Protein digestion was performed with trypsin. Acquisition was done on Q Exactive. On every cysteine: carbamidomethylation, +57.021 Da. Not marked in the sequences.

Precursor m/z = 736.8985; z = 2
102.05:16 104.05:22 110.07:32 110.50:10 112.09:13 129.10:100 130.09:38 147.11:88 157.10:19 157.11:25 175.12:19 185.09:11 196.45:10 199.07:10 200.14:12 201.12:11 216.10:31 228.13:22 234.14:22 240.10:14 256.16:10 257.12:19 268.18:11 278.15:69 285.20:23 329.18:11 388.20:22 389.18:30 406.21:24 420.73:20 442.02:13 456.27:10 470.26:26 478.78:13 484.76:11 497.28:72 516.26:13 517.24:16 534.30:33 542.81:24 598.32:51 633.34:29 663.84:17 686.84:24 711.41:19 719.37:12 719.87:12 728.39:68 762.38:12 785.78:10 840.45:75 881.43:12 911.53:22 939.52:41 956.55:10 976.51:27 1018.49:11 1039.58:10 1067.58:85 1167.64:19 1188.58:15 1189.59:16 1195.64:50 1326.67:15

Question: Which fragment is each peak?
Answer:
- 102.05: immonium E
- 104.05: immonium M
- 112.09: immonium R-17
- 129.10: y1-18
- 130.09: y1-17
- 147.11: y1
- 200.14: int(VQ-28)
- 228.13: int(VQ)
- 257.12: int(QQ)
- 268.18: b2-17
- 278.15: y2
- 285.20: b2
- 388.20: y3-18
- 389.18: y3-17
- 406.21: y3
- 420.73: b7^2
- 470.26: b8^2
- 497.28: b4
- 516.26: y4-18
- 517.24: y4-17
- 534.30: b9^2
- 598.32: b5
- 633.34: y5
- 663.84: b11^2
- 711.41: b6
- 728.39: prec-17^2
- 762.38: y6
- 840.45: b7
- 911.53: a8
- 939.52: b8
- 976.51: y8
- 1039.58: a9
- 1067.58: b9
- 1167.64: a10
- 1188.58: y10
- 1189.59: y10 isotope
- 1195.64: b10
- 1326.67: b11

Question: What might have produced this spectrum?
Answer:
1. RKPDTIEVQQMK (0.99)

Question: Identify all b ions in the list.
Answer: b2, b4, b5, b6, b7, b8, b9, b10 and b11.

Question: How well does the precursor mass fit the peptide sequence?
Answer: theoretical_mz=736.8981; error=+0.5 ppm.

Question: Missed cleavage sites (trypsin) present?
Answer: After R1; 1 in total.

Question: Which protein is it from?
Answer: Ezrin b (EZR, A0A671VIE1), residues 368 to 379 (shared; other genes: 4).